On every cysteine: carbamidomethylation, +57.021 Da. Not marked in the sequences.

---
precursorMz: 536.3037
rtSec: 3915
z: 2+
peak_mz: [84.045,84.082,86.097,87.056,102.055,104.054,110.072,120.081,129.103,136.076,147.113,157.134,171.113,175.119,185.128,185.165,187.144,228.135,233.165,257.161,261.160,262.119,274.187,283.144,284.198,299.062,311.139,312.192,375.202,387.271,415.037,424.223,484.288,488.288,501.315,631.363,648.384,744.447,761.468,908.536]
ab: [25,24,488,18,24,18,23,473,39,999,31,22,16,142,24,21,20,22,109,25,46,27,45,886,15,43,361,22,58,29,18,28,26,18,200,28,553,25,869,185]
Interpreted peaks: 136.076 is Y immonium; 283.144 is a2; 761.468 is y6; 648.384 is y5; 86.097 is L/I immonium; 120.081 is F immonium; 311.139 is b2; 501.315 is y4; 908.536 is y7; 175.119 is y1; 233.165 is int. FL-CO; 375.202 is int. LFN; 261.160 is int. FL; 274.187 is y2; 387.271 is y3; 631.363 is y5-NH3; 424.223 is b3; 262.119 is int. FN; 484.288 is y4-NH3; 744.447 is y6-NH3; 257.161 is y2-NH3; 228.135 is int. NI; 488.288 is int. LFNI; 87.056 is N immonium
First choice: YFLFNIVR
Estimated probability: 99%
Calculated monoisotopic mass: 1070.5913 Da
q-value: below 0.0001
From protein: Fatty acid oxidation complex subunit alpha (fadJ, Q7N288)
Residues: 241-248
Species: Photorhabdus laumondii
Neutral mass: 1070.593 Da

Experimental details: Source species: Photorhabdus laumondii. Digested with trypsin. The mass spectrometer was Q Exactive.